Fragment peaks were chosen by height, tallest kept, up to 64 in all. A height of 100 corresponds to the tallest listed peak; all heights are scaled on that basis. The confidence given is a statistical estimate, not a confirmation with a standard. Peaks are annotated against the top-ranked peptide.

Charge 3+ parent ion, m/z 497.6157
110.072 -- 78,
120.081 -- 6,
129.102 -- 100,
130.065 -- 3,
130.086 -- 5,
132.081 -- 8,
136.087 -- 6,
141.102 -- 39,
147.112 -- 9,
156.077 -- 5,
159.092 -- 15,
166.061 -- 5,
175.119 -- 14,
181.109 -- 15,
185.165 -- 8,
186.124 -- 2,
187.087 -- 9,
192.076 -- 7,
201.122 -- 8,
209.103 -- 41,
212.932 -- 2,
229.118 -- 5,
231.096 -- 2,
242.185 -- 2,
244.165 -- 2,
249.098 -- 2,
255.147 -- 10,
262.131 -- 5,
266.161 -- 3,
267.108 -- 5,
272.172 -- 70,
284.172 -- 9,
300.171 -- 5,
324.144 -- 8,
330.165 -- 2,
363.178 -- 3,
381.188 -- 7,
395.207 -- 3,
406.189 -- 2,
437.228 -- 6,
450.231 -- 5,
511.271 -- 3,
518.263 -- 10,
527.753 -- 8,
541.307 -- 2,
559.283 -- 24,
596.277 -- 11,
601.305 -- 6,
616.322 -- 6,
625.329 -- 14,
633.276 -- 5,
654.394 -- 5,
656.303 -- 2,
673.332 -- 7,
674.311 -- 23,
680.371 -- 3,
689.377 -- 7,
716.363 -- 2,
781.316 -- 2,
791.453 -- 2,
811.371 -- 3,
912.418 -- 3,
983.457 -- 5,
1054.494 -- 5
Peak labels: 147.112 [y1], 284.172 [y2], 541.307 [y4], 654.394 [y5], 791.453 [y6], 511.271 [y8^2+], 625.329 [y10^2+], 689.377 [y11^2+], 242.185 [b2], 129.102 [y1-H2O], 130.086 [y1-NH3], 266.161 [y2-H2O], 395.207 [y3-H2O], 616.322 [y10-H2O^2+], 680.371 [y11-H2O^2+], 330.165 [int DLT], 110.072 [imm. H]
Peptide matches:
- IKDLTEHLKEHK, probability 99%
Share of listed intensity explained: 36% | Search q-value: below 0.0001 | Protein match: 30S ribosomal protein S15 (rpsO, A0ACD4B244) | Position in protein: 36-47 | Measured neutral mass: 1489.825 Da | Order taken from the database: D3-L4, T5-E6, K9-E10

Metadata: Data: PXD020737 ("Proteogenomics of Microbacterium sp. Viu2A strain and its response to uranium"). Sample source (organism): Microbacterium sp. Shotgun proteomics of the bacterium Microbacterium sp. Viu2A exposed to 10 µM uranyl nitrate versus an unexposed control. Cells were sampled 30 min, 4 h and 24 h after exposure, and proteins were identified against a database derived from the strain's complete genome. Experimental condition: strain: Viu2A. The proteins were cleaved with trypsin. Recorded on Q Exactive HF.